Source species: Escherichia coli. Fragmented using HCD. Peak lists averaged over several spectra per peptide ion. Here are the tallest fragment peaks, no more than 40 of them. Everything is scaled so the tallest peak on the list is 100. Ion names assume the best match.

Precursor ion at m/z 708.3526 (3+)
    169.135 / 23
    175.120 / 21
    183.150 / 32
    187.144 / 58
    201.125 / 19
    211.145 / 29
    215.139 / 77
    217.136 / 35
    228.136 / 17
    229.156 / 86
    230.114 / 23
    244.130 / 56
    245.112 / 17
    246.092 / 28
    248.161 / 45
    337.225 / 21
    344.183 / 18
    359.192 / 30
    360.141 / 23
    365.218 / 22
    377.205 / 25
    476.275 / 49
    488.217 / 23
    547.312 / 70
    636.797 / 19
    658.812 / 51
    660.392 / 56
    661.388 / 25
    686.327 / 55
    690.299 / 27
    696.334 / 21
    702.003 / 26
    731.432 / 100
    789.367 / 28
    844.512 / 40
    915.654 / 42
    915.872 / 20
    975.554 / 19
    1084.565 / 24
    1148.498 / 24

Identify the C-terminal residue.
K (lysine).

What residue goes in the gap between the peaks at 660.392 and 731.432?
That is a gap of 71.040, so it matches alanine (A) (residue mass 71.037).

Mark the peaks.
y2 +TK = 248.161; y3 +E = 377.205; y4 +V = 476.275; y5 +A = 547.312; y6 +I = 660.392; y7 +A = 731.432; y8 +L = 844.512; y9 +M = 975.554; b2 +MN = 246.092; b4 +LE = 488.217; b6 +MA = 690.299; b7 +V = 789.367; b10 +TEE = 1148.498; y3-H2O = 359.192; int. TEE = 360.141; y6 iso1 = 661.388

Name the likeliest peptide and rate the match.
MNLEMAVTEEMLAIAVETK [99%]

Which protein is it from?
Pyridoxine 5'-phosphate synthase (pdxJ, P0A794), residues 69 to 87.

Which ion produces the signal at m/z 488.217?
At m/z 488.217: b4, corresponding to the first 4 residues (MNLE), charge 1+.